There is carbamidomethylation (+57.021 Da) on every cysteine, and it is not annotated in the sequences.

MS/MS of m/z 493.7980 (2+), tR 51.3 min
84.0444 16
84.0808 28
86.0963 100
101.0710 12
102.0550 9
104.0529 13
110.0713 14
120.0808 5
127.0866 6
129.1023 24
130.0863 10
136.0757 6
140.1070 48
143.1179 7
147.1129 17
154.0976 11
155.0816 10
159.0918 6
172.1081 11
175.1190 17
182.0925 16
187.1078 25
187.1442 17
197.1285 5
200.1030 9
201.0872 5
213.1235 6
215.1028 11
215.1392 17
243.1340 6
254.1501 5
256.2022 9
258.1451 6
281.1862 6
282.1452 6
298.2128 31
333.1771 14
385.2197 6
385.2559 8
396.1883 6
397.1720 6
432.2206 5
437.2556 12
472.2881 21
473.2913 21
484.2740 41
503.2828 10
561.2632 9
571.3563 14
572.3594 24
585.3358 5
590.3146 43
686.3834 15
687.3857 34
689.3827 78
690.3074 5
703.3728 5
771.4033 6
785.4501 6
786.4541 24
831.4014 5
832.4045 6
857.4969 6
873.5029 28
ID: IK(prop)VSGLGEK
Confidence: very likely
Modified residues: propionylation on K2 | Molecular formula: C44H79N11O14 | Error: +0.7 ppm | Backbone bonds with an ion: 6 of 8 | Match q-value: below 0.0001
Marked peaks: 86.10 is imm L/I; 689.38 is y_7; 590.31 is y_6; 298.21 is b_2; 873.50 is y_8; 84.08 is imm K-NH3; 129.10 is y_1-H2O; 147.11 is y_1; 84.04 is imm E-H2O; 333.18 is y_3; 437.26 is y_8²⁺; 503.28 is y_5; 130.09 is y_1-NH3; 102.06 is imm E; 281.19 is b_2-NH3; 258.15 is y_2-H2O

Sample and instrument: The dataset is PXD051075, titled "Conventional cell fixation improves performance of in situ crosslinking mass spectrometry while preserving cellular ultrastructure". The study covers Escherichia coli and Homo sapiens. Conditions of this sample: strain: A549; material: cells; treatment: no fixation; dose: 1 mM labeling reagent; time: 30 min labeling; medium: Ham's F-12K with 10% FBS. Cleaved with trypsin. Fragment spectra were generated by HCD and measured on Orbitrap Eclipse.